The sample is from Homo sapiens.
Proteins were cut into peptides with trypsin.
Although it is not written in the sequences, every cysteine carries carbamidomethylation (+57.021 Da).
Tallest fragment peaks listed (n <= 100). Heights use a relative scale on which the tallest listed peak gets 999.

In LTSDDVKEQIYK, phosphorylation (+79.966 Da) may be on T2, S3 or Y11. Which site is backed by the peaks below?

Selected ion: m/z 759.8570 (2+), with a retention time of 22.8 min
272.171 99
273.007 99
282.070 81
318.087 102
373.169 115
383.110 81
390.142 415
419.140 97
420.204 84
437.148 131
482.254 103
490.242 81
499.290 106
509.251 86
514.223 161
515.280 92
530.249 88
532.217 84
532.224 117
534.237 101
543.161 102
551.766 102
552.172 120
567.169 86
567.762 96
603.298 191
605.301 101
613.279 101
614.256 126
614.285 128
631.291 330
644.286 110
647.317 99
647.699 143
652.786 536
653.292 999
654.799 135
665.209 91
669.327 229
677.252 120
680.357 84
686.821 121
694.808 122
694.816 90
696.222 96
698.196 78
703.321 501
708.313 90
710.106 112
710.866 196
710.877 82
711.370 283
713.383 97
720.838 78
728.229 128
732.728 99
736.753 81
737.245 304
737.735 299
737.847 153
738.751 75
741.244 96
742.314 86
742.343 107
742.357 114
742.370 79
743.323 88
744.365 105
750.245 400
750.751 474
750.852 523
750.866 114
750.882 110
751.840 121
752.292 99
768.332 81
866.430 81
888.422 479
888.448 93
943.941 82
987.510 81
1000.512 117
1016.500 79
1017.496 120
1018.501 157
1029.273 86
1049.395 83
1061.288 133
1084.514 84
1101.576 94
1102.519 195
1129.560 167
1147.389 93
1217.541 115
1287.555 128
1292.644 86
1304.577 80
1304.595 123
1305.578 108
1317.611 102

Localized to Y11: LTSDDVKEQIY(ph)K. Fits Y11, not S3: y2 at 390.142, b6 at 631.291 and b8 at 888.422. The signal assigned to y2 at 390.142, y10^2 at 652.786 and b8 at 888.422 is compatible with Y11 and not with T2.

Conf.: 0.99
Peak labels: 390.142 is y2 | 419.140 is internal-TSDD | 499.290 is internal-KEQI | 514.223 is b5-H2O | 532.224 is b5 | 551.766 is y8^2 | 603.298 is a6 | 613.279 is b6-H2O | 614.256 is y4-NH3 | 631.291 is b6 | 644.286 is y10-NH3^2 | 652.786 is y10^2 | 694.808 is y11-NH3^2 | 703.321 is y11^2 | 710.866 is prec-H3PO4^2 | 711.370 is prec-H3PO4^2 isotope | 742.314 is y5-H2O | 742.357 is b7-NH3 | 750.852 is prec-H2O^2 | 888.422 is b8 | 987.510 is y7 | 1016.500 is b9 | 1084.514 is y8-H2O | 1101.576 is a10 | 1102.519 is y8 | 1129.560 is b10 | 1217.541 is y9 | 1287.555 is y10-NH3 | 1304.577 is y10 | 1305.578 is y10 isotope